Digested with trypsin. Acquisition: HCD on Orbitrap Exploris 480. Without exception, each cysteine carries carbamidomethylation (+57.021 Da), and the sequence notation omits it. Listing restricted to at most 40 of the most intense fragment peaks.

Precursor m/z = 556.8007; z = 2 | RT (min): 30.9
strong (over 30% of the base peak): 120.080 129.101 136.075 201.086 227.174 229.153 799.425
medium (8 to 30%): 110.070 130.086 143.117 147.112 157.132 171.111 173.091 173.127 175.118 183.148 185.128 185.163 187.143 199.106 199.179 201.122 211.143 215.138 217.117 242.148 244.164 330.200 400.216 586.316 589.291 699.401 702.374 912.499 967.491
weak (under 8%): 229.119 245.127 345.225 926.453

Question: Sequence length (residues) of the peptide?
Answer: It has 10 residues.

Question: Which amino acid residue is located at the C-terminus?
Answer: That is arginine (R).

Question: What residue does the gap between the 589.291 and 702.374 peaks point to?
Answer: Delta = 113.083; match: leucine or isoleucine (L/I) (residue mass 113.084).

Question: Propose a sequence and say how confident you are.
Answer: AEIPLEDAVR, probability 99%

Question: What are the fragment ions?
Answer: {"y1": 175.118, "y3": 345.225, "y5": 589.291, "y6": 702.374, "y7": 799.425, "y7^2": 400.216, "b2": 201.086, "a2": 173.091}

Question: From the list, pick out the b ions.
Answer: b2.

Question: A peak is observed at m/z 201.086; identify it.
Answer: For m/z 201.086, the assignment is b2: the first 2 residues (AE), charge 1+.